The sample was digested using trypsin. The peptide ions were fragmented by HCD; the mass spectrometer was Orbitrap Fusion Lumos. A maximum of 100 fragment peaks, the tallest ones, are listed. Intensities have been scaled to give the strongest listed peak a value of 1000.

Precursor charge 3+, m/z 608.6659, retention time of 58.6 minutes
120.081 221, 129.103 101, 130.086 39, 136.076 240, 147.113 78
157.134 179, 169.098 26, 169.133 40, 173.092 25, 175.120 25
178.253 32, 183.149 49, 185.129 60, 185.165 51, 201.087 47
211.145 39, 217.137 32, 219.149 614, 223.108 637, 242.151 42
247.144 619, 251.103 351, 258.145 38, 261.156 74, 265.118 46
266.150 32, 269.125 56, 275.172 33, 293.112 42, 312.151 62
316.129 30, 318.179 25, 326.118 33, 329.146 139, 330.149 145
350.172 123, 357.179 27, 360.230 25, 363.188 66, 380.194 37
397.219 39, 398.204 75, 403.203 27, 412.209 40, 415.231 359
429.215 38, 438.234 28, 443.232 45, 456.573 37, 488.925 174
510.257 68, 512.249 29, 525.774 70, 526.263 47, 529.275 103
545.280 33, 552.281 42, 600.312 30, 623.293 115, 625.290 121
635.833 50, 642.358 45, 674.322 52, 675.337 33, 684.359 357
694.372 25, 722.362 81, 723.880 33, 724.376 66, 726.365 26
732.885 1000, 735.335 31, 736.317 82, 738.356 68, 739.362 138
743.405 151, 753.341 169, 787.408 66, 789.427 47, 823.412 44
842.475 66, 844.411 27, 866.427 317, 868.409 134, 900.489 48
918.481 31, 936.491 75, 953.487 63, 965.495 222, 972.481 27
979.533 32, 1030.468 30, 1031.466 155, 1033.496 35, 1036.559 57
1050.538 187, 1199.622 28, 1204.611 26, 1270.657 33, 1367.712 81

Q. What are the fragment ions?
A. 147.113 = y1+ +K; 261.156 = y2+ +N; 318.179 = y3+ +G; 415.231 = y4+ +P; 529.275 = y5+ +N; 642.358 = y6+ +I; 743.405 = y7+ +T; 842.475 = y8+ +V; 979.533 = y9+ +H; 1036.559 = y10+ +G; 1199.622 = y11+ +Y; 600.312 = y11++; 1270.657 = y12+ +A; 635.833 = y12++; 1367.712 = y13+ +P; 684.359 = y13++; 732.885 = y14++ +P; 488.925 = y14+++; 789.427 = y15++ +I; 247.144 = b2+ +VF; 360.230 = b3+ +I; 129.103 = y1-H2O+; 130.086 = y1-NH3+; 397.219 = y4-H2O+; 398.204 = y4-NH3+; 512.249 = y5-NH3+; 723.880 = y14-H2O++; 724.376 = y14-NH3++; 219.149 = a2+; 169.098 = internal-PA; 183.149 = internal-IP-CO; 211.145 = internal-IP; 266.150 = internal-PPA; 269.125 = internal-NPG; 429.215 = internal-PPAY; 623.293 = internal-PPAYGH; 120.081 = imm. F; 136.076 = imm. Y

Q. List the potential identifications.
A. VFIPPAYGHVTINPGNK
Confidence in the match: 0.99